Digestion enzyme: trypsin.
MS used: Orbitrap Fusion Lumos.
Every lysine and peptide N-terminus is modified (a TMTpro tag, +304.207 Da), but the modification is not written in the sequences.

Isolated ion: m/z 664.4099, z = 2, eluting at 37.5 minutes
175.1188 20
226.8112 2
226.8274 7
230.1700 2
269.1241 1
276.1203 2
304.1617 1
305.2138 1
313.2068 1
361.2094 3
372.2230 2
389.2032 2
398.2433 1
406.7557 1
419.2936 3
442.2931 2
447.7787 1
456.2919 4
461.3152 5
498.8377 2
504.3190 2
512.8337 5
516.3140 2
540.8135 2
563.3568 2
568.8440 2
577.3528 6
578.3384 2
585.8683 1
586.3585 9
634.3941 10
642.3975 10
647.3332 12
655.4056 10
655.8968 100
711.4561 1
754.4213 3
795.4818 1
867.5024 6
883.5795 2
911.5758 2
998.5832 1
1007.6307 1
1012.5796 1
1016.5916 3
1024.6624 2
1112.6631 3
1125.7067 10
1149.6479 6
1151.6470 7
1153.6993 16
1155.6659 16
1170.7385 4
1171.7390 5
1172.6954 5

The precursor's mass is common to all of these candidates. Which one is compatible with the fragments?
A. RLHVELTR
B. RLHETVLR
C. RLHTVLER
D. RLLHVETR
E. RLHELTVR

Choice C (RLHTVLER). Ion matches (b and y): 7 for A, 7 for B, 14 for C, 6 for D and 7 for E.

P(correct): 99%
Fragment assignments: y(1) at 175.1188, y(2) at 304.1617, intact tag at 305.2138, b(4)-17(2+) at 398.2433, b(4)(2+) at 406.7557, b(5)-17(2+) at 447.7787, b(5)(2+) at 456.2919, b(1) at 461.3152, b(6)-17(2+) at 504.3190, b(6)(2+) at 512.8337, y(4) at 516.3140, b(7)-17(2+) at 568.8440, b(7)(2+) at 577.3528, precursor-18(2+) at 655.4056, precursor-17(2+) at 655.8968, b(3) at 711.4561, y(6) at 754.4213, b(4)-17 at 795.4818, y(7) at 867.5024, a(5) at 883.5795, b(5) at 911.5758, b(6)-17 at 1007.6307, b(6) at 1024.6624, a(7) at 1125.7067, b(7) at 1153.6993